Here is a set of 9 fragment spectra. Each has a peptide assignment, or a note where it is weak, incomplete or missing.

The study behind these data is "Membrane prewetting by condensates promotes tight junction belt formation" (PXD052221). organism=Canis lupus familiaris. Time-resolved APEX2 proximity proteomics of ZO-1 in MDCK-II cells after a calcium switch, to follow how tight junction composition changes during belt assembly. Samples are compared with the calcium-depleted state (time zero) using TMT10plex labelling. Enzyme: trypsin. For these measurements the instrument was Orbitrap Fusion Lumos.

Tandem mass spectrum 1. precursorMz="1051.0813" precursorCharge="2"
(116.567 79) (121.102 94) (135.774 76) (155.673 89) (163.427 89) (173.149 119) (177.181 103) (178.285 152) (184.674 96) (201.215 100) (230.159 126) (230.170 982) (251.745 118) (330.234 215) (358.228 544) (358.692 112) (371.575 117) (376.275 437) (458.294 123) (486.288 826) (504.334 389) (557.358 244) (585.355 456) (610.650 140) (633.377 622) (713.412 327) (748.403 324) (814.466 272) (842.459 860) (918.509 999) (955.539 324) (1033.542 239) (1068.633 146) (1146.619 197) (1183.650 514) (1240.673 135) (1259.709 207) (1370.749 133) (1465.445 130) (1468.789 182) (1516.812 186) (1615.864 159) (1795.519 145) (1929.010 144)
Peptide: [TMT6plex]-QQVQELLDGLDEQK[TMT6plex] (almost certain)
Precursor mass error: +0.6 ppm | Taxon: Canis lupus
Annotation: y6 (918.509), whole tag (230.170), b5 (842.459), b2 (486.288), y3 (633.377), b1 (358.228), b8 (1183.650), b3 (585.355), y1 (376.275), y2 (504.334), b4 (713.412), y4 (748.403), b6 (955.539), a5 (814.466), a3 (557.358), y7 (1033.542), a1 (330.234), y9 (1259.709), y8 (1146.619), y11 (1516.812), b11 (1468.789), y12 (1615.864), b7 (1068.633), b9 (1240.673), a2 (458.294)

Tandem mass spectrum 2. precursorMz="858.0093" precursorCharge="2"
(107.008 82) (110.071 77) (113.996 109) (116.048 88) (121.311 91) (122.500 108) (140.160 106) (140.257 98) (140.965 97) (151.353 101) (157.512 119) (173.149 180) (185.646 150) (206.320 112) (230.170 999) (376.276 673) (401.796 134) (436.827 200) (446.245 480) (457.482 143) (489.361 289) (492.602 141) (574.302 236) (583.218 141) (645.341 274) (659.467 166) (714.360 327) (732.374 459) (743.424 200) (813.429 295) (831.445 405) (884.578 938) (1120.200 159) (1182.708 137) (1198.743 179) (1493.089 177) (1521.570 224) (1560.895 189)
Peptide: [TMT6plex]-TDAGASVPQGLLK[TMT6plex] (almost certain)
Precursor mass error: +0.6 ppm | Taxon: Canis lupus
Annotation: whole tag (230.170), y6 (884.578), y1 (376.276), b2 (446.245), b6 (732.374), b7 (831.445), b6-H2O (714.360), b7-H2O (813.429), y2 (489.361), b5 (645.341), b4 (574.302), y10 (1198.743), y4 (659.467)

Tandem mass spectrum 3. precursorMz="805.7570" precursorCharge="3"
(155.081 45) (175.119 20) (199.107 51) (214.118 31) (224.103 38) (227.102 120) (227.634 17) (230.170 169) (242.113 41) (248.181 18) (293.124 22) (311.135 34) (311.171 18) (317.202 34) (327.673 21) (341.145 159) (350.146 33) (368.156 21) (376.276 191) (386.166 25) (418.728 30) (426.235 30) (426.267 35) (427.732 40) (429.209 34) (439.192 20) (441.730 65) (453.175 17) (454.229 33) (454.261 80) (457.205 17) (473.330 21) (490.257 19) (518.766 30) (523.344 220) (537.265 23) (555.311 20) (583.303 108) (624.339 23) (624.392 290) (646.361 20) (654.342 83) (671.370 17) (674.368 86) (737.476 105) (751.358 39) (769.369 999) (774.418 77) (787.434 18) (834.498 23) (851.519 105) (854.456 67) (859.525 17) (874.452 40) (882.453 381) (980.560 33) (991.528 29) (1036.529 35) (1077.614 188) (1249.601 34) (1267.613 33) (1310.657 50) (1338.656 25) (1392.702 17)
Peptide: [TMT6plex]-SHEADLPGSSGAPENLTFK[TMT6plex] (almost certain)
Precursor mass error: +0.3 ppm | Taxon: Canis lupus
Annotation: b5 (769.369), b6 (882.453), y3 (624.392), y2 (523.344), y1 (376.276), y7 (1077.614), whole tag (230.170), internal-PEN (341.145), internal-PE (227.102), b3 (583.303), y4 (737.476), y5 (851.519), b4 (654.342), b2 (454.261), a6 (854.456), b6^2+ (441.730), internal-PE-CO (199.107), a12 (1310.657), internal-PG (155.081), internal-PGS (242.113), b5-H2O (751.358), internal-PGS-H2O (224.103), b8 (1036.529), y5^2+ (426.267), b11-H2O (1249.601), b1 (317.202), y6 (980.560), b11 (1267.613), internal-PENL (454.229), b8^2+ (518.766), b12 (1338.656), internal-PGSSG (386.166), y5-NH3 (834.498), b4^2+ (327.673), a3 (555.311), b7^2+ (490.257), b2^2+ (227.634), internal-PGSSGA (457.205), internal-HEAD (453.175)

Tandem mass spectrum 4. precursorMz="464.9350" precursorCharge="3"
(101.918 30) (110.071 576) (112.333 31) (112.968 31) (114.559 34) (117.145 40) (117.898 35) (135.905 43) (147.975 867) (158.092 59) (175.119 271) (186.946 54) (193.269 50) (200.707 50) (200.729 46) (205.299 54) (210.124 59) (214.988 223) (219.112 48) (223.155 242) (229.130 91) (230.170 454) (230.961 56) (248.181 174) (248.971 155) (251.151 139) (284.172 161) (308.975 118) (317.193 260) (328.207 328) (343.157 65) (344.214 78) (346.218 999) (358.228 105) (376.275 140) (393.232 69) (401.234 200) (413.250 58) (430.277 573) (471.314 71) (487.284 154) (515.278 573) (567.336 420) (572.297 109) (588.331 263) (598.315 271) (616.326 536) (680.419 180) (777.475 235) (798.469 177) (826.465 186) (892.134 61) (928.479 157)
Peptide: [TMT6plex]-NGNTPLHIAAR (almost certain)
Precursor mass error: -0.3 ppm | Taxon: Canis lupus
Annotation: H immonium (110.071), b3 (515.278), y4 (430.277), b4 (616.326), whole tag (230.170), y5 (567.336), y1 (175.119), b4-H2O (598.315), a4 (588.331), y3 (317.193), internal-LH-CO (223.155), y7 (777.475), b2 (401.234), b6 (826.465), y6 (680.419), a6 (798.469), y5^2+ (284.172), a3 (487.284), internal-LH (251.151), y2-NH3 (229.130), b1 (344.214), y1-NH3 (158.092), y4-NH3 (413.250)

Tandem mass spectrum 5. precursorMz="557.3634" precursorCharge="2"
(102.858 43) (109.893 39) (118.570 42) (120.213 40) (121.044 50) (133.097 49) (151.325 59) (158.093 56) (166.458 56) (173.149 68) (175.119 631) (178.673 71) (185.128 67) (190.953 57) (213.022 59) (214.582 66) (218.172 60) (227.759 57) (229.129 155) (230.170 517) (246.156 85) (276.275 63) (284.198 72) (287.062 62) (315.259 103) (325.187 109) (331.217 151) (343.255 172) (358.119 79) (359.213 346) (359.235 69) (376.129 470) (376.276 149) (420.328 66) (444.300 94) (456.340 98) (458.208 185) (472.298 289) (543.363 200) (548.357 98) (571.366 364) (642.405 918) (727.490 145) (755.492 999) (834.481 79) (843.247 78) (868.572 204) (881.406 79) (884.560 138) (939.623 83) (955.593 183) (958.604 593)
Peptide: [TMT6plex]-ELVALLAR (about even); or [TMT6plex]-ELVAIIAR (about even)
The I/L forms fit the peaks equally well.
Annotation under the best match: b5 (755.492), b4 (642.405), y1 (175.119), whole tag (230.170), b3 (571.366), b1 (359.213), b2 (472.298), b6 (868.572), y5 (543.363), y2-NH3 (229.129), a1 (331.217), a5 (727.490), precursor-H2O^2+ (548.357), a2 (444.300), y2 (246.156), internal-LVA (284.198), internal-AL (185.128), y1-NH3 (158.093)

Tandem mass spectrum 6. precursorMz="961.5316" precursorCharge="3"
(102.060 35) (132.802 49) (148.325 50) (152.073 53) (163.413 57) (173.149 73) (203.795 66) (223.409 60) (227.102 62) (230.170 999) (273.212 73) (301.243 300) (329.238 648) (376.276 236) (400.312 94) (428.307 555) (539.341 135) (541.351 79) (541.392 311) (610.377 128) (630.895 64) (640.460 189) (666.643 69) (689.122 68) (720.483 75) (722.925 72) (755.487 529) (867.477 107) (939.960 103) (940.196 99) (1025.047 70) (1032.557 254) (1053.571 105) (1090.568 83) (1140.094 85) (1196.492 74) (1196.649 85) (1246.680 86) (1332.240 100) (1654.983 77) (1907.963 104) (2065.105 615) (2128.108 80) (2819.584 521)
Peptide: [TMT6plex]-VVIVDPETNK[TMT6plex]EM[Oxidation]SVQEAYK[TMT6plex] (almost certain)
Precursor mass error: +0.5 ppm
Annotation: whole tag (230.170), b1 (329.238), b2 (428.307), b5 (755.487), b3 (541.392), a1 (301.243), y1 (376.276), b4 (640.460), y2 (539.341), y3 (610.377), y5 (867.477), y7 (1053.571), precursor-CH4SO^3+ (940.196), a2 (400.312), y14 (2128.108), internal-PE (227.102)

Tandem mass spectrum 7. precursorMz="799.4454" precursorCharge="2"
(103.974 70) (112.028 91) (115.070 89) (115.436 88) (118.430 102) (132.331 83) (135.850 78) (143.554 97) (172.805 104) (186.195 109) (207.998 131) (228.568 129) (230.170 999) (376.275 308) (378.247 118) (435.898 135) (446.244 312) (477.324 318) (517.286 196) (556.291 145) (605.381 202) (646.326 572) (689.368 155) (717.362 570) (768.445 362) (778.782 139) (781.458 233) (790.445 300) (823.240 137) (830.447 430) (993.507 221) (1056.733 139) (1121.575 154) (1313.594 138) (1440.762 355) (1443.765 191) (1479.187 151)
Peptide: [TMT6plex]-SEAEALYQTK[TMT6plex] (almost certain)
Precursor mass error: -0.1 ppm
Annotation: whole tag (230.170), b4 (646.326), b5 (717.362), b6 (830.447), y4 (768.445), y2 (477.324), b2 (446.244), y1 (376.275), precursor-H2O^2+ (790.445), b7 (993.507), y3 (605.381), b3 (517.286), a5 (689.368), b8 (1121.575)

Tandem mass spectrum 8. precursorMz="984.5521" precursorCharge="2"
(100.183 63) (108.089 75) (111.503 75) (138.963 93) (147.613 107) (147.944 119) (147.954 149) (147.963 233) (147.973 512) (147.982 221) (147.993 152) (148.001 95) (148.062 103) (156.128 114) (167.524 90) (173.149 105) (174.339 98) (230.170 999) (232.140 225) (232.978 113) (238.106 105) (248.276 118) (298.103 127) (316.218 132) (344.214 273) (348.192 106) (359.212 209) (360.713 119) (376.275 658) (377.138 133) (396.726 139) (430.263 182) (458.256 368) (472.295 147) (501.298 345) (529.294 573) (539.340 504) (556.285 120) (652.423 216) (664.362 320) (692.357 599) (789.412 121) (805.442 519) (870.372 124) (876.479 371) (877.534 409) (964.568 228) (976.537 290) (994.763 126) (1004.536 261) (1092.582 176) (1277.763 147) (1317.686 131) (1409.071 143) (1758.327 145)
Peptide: [TMT6plex]-NNAYLAQSPQLYK[TMT6plex] (almost certain)
Precursor mass error: +0.7 ppm
Annotation: whole tag (230.170), y1 (376.275), b4 (692.357), b3 (529.294), b5 (805.442), y2 (539.340), y5 (877.534), b6 (876.479), b2 (458.256), a3 (501.298), a4 (664.362), a7 (976.537), b1 (344.214), b7 (1004.536), y6 (964.568), y3 (652.423), a2 (430.263), a1 (316.218), internal-AYL (348.192)

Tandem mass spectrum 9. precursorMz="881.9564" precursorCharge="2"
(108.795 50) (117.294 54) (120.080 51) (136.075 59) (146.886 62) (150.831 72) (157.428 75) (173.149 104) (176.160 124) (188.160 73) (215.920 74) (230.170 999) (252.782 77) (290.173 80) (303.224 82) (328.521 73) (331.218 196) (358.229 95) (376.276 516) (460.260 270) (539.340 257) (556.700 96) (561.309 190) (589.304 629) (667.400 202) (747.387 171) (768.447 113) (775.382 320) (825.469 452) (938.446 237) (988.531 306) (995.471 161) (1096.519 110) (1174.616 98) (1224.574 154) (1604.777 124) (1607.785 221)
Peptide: [TMT6plex]-TEEWYGTQYK[TMT6plex] (almost certain)
Precursor mass error: +0.2 ppm
Annotation: whole tag (230.170), b3 (589.304), y1 (376.276), y5 (825.469), b4 (775.382), y6 (988.531), b2 (460.260), y2 (539.340), b5 (938.446), y3 (667.400), b1 (331.218), a3 (561.309), a4 (747.387), b6 (995.471), b8 (1224.574), y4 (768.447), b7 (1096.519), y7 (1174.616), a1 (303.224), Y immonium (136.075)